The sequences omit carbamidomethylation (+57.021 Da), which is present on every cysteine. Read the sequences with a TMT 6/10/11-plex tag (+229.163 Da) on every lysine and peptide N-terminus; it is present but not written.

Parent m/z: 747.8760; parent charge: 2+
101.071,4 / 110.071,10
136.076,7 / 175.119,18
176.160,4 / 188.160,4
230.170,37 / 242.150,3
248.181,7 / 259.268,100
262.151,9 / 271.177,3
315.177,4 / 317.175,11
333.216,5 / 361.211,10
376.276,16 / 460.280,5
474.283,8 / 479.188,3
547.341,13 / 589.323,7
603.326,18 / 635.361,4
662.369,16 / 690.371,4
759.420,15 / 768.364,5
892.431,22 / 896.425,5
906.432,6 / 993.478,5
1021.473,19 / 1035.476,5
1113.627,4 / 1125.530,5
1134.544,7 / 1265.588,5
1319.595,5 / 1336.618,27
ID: MVETSDEWIR (99%)
Modifications: only the fixed ones; Error: -0.9 ppm; Bonds covered: 7 of 9; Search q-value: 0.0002; Protein: Beta-ketoacyl-[acyl-carrier-protein] synthase III 1 (fabHA, O34746); Organism: Bacillus subtilis; Measured neutral mass: 1493.737 Da
Assigned peaks:
y1	175.119
y3	474.283
y4	603.326
y7	906.432
y8	1035.476
y9	1134.544
b1	361.211
b2	460.280
b3	589.323
b4	690.371
b6	892.431
b7	1021.473
y2-17	271.177
a1	333.216
a7	993.478
cleaved tag	230.170

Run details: Source species: Bacillus subtilis PY79. Recorded for this sample: strain: PY79; material: mature spores; extract: high pH reversed-phase peptide fraction; fraction: 2. The proteins underwent trypsin digestion. Run on Orbitrap Fusion.